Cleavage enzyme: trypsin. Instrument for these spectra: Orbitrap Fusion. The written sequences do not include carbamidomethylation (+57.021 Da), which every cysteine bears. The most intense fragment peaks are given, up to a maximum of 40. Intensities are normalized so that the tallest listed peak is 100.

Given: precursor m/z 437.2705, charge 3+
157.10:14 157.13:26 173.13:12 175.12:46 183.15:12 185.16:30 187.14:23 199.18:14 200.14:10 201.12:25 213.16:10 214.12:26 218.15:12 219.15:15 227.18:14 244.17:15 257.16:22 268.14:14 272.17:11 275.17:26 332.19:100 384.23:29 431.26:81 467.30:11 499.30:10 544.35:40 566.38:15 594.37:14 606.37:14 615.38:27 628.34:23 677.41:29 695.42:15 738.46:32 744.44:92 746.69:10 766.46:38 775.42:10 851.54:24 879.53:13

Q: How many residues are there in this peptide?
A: Residue count: 13.

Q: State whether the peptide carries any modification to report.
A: No modification to report.

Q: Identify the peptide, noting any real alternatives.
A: VQRPLTAIVGGAK
ID confidence: 0.99

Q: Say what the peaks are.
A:
  332.19 y4
  431.26 y5
  544.35 y6
  766.46 b7
  738.46 a7
  185.16 int IV-CO
  384.23 b3
  677.41 b6-H2O
  615.38 y7
  275.17 y3
  214.12 int VGG
  201.12 y2-NH3
  851.54 a8
  257.16 y3-H2O
  566.38 a5
  695.42 b6
  594.37 b5
  157.10 int VG
  879.53 b8
  218.15 y2
  200.14 a2
  213.16 int IV

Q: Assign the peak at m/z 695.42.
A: m/z 695.42 is b6: the first 6 residues (VQRPLT), charge 1+.

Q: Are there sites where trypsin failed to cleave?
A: None present.

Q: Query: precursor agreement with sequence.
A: Calculated m/z: 437.2699; error: +1.4 ppm.

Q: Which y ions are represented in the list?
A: y2, y3, y4, y5, y6 and y7.